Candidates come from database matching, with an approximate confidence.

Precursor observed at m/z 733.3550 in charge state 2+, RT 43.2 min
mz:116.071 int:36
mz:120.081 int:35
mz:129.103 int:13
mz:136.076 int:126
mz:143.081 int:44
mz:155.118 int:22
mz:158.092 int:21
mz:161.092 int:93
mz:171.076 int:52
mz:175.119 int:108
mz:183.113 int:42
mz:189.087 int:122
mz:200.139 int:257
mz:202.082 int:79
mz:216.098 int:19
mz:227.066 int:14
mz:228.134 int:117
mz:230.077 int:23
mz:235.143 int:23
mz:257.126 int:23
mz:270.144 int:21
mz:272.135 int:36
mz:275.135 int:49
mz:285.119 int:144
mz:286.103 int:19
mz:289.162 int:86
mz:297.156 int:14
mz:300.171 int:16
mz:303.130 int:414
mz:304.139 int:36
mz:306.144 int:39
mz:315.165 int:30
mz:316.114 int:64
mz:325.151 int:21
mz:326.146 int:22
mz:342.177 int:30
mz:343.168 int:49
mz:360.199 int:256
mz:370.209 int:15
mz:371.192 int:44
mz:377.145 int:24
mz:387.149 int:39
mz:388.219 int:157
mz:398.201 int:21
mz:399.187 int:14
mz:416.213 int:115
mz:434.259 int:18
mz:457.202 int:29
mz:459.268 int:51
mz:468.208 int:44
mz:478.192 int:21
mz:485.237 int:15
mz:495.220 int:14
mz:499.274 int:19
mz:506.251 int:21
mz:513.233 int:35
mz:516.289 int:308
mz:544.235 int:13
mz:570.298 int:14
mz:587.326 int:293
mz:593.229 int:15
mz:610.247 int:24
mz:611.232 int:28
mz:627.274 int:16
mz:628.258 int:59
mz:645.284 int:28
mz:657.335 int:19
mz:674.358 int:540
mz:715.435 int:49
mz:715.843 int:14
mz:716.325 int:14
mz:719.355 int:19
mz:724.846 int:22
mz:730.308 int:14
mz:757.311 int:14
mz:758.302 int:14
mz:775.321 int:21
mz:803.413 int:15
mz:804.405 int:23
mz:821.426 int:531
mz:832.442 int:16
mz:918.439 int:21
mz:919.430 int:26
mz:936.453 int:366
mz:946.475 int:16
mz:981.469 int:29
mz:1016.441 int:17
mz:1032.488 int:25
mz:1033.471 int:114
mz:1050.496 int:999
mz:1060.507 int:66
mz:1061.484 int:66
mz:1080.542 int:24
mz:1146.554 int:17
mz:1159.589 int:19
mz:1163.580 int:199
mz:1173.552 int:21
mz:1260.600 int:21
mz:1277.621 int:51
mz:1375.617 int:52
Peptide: TSNINDFSAGVANR - high
Formula: C60H96N20O23
Theoretical neutral mass: 1464.6957 Da
Precursor error: -0.2 ppm
Matched intensity: 82%
Bond coverage: 12 of 13
Precursor neutral mass: 1464.695 Da
Identified fragments: 1050.496 y10, 674.358 y7, 821.426 y8, 303.130 b3, 936.453 y9, 516.289 y5, 587.326 y6, 200.139 internal NI-CO, 360.199 y3, 1163.580 y11, 388.219 a4, 285.119 b3-H2O, 189.087 b2, 228.134 internal NI, 416.213 b4, 1033.471 y10-NH3, 175.119 y1, 161.092 a2, 289.162 y2, 202.082 internal SN, 628.258 b6-NH3, 171.076 b2-H2O, 1277.621 y12, 459.268 y4, 275.135 a3, 306.144 internal FSA, 272.135 y2-NH3, 120.081 immonium F, 513.233 b5-NH3, 315.165 internal SNI, 342.177 internal NIN, 457.202 internal NIND, 645.284 b6, 919.430 y9-NH3, 1032.488 y10-H2O, 377.145 internal NDF, 230.077 internal ND, 804.405 y8-NH3, 724.846 precursor-NH3++, 398.201 b4-H2O, 918.439 y9-H2O, 158.092 y1-NH3, 1260.600 y12-NH3, 775.321 b7-NH3, 286.103 b3-NH3, 657.335 y7-NH3, 216.098 internal SAG, 1146.554 y11-NH3, 627.274 b6-H2O, 803.413 y8-H2O, 297.156 internal SNI-H2O, 570.298 y6-NH3, 399.187 b4-NH3

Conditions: organism=Homo sapiens. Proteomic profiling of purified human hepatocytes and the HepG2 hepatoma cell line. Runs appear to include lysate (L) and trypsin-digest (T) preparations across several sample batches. The sample: method: Q Exactive, LC-MS/MS. Fragmentation was carried out by HCD.